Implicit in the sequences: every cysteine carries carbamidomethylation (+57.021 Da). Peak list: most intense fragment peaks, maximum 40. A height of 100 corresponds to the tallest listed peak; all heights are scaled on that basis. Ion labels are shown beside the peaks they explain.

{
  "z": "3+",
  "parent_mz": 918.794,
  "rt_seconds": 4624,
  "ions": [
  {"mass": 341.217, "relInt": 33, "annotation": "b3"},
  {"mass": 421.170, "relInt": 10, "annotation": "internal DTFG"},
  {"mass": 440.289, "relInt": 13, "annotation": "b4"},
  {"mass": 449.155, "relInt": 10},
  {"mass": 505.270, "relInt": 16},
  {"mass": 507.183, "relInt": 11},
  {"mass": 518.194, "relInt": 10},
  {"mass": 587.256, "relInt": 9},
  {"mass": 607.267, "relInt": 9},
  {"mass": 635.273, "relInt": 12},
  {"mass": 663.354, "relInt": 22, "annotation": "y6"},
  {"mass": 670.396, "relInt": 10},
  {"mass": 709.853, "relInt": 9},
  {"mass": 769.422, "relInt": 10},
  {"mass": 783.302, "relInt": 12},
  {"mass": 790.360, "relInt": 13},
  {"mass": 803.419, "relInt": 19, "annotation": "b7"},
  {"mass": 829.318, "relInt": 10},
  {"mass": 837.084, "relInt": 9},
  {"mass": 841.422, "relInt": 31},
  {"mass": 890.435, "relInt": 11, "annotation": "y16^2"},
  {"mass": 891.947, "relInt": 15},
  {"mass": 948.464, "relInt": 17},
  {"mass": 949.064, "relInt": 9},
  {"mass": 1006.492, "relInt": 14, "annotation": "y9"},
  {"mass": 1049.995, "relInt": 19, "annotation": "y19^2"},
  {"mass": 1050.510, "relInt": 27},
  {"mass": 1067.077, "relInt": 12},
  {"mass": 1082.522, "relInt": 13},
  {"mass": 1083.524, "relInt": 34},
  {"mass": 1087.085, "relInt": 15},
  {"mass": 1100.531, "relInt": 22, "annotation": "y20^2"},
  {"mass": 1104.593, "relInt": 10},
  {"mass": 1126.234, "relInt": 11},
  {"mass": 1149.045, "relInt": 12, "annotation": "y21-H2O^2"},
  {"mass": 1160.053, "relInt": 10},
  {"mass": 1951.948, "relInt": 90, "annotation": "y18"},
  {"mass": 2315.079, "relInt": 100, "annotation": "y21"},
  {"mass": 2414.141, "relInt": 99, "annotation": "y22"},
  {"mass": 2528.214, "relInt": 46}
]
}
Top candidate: NILVDTFGDVPYTEALDIDGHPQPK [0.90]
Theoretical neutral mass: 2753.3548 Da
Matched intensity: 54%
Backbone bonds with an ion: 8 of 24
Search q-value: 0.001
Protein: RagB/SusD domain protein (Fjoh_0404, A5FMX2)
Position in protein: 143-167
Protein's organism: Flavobacterium johnsoniae
Observed mass: 2753.360 Da
Cleavage: one end was not made by the enzyme
Order not fixed by the main ion series: N1-L3, G8-D9, V10-L16, D17-D19, G20-K25

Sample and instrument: Sample origin: Flavobacterium johnsoniae. The sample: medium: CYE medium. Digestion protease: trypsin. Spectrometer: timsTOF Pro.